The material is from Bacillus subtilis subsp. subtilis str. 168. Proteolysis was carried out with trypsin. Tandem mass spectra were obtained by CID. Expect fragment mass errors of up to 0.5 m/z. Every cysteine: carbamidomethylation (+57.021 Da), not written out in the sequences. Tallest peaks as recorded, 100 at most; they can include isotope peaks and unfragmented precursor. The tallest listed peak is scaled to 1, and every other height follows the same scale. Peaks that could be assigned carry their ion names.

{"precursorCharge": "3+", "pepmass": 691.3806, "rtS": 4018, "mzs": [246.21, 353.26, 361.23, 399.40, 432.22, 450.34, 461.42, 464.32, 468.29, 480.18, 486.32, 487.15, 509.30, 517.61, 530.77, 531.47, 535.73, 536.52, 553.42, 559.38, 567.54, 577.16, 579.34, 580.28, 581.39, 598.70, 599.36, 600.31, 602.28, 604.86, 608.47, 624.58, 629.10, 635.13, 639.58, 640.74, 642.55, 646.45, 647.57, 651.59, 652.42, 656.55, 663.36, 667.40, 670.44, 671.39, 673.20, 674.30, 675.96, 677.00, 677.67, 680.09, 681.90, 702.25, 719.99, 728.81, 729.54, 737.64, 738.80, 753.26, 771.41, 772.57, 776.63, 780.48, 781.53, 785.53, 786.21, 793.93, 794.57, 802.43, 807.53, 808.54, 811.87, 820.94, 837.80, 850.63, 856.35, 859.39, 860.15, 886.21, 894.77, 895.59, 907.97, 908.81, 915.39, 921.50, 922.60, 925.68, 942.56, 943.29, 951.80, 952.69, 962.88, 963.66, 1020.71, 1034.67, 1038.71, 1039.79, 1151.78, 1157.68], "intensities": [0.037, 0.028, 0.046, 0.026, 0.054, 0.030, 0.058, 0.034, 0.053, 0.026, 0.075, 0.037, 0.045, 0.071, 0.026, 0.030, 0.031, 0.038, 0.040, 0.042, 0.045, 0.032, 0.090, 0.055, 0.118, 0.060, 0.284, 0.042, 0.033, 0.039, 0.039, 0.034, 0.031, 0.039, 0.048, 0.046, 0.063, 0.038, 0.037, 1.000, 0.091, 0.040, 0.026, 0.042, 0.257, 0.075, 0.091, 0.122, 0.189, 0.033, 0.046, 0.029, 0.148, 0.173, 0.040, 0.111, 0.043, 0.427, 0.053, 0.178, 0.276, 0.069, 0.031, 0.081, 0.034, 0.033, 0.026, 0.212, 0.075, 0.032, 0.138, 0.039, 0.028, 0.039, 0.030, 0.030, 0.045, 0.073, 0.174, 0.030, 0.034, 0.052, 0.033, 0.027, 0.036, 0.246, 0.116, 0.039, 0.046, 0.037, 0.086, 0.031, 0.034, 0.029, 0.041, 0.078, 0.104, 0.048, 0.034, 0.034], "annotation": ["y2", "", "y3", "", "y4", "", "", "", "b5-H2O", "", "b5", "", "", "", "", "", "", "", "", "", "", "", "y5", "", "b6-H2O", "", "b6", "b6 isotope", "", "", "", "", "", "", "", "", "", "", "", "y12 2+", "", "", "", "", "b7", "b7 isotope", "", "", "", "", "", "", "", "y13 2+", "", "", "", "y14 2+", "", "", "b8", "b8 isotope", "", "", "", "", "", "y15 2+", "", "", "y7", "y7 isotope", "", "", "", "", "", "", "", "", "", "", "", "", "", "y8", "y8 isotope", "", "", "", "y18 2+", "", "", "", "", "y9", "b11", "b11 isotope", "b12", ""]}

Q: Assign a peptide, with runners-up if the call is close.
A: GISDLIATPGLINLDFADVK (0.99)

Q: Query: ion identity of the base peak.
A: That peak, m/z 651.59, is y12 2+: the last 12 residues (PGLINLDFADVK), charge 2+.